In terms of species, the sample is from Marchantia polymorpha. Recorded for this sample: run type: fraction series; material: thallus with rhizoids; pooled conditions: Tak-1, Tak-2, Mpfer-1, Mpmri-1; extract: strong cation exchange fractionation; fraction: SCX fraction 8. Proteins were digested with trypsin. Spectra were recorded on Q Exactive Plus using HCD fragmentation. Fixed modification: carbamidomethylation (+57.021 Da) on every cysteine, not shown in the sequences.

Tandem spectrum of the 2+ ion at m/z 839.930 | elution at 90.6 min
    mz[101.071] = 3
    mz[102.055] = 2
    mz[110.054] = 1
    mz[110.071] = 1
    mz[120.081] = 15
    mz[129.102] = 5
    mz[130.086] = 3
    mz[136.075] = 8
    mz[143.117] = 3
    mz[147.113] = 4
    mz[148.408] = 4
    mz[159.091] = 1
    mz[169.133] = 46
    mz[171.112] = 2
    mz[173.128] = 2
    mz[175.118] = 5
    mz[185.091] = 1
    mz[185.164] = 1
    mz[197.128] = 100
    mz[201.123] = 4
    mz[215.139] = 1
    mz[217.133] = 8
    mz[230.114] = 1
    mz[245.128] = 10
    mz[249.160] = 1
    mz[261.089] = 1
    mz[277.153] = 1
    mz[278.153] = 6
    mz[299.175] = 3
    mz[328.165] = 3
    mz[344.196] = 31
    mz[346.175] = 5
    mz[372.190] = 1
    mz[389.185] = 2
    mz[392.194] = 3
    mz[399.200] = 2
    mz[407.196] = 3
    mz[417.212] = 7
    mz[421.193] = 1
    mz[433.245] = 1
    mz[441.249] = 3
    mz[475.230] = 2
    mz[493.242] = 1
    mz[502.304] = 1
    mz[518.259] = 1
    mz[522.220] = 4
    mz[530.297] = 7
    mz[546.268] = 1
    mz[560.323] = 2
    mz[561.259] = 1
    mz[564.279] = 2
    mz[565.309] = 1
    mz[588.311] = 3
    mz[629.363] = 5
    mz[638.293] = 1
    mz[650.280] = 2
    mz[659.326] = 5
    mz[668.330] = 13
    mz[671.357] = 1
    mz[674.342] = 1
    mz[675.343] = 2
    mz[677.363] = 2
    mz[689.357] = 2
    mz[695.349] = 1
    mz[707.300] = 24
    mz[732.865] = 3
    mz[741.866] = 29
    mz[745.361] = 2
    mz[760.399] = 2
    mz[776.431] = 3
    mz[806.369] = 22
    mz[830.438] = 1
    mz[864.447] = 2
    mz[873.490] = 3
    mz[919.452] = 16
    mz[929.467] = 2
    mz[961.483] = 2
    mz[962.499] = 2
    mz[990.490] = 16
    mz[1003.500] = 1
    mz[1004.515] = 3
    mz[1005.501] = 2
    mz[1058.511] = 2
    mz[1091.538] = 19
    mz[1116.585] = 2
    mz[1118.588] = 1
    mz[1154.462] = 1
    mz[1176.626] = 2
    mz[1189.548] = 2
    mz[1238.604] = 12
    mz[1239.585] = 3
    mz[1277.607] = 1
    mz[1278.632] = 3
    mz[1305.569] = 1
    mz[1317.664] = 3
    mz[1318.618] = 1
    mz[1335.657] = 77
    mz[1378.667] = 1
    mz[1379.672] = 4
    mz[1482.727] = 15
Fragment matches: 147.113 y1 | 278.153 y2 | 407.196 y3 | 522.220 y4 | 650.280 y5 | 707.300 y6 | 806.369 y7 | 919.452 y8 | 990.490 y9 | 1091.538 y10 | 546.268 y10++ | 1238.604 y11 | 1335.657 y12 | 668.330 y12++ | 1482.727 y13 | 741.866 y13++ | 197.128 b2 | 344.196 b3 | 441.249 b4 | 588.311 b5 | 689.357 b6 | 760.399 b7 | 873.490 b8 | 129.102 y1-H2O | 130.086 y1-NH3 | 389.185 y3-H2O | 659.326 y12-H2O++ | 732.865 y13-H2O++ | 671.357 b6-H2O | 169.133 a2 | 560.323 a5 | 217.133 internal FP-CO | 245.128 internal FP | 261.089 internal EM | 328.165 internal PFT-H2O | 346.175 internal PFT | 392.194 internal FPF | 417.212 internal PFTA | 433.245 internal FTAI | 493.242 internal FPFT | 530.297 internal PFTAI | 629.363 internal PFTAIV | 101.071 imm(Q) | 102.055 imm(E) | 120.081 imm(F)
Candidate: PVFPFTAIVGQDEMK
Conf.: confident, 99%
Runners-up: n/a
Mods: none | Theoretical neutral mass: 1677.8436 Da | Matched intensity: 83% | Bond coverage: 13 of 14 | Protein match: Mg-protoporphyrin IX chelatase (AXG93_698s1030, A0A176VEP4) | Residues: 93-107 | Species: Marchantia polymorpha | Residues the ladder does not order: P1-V2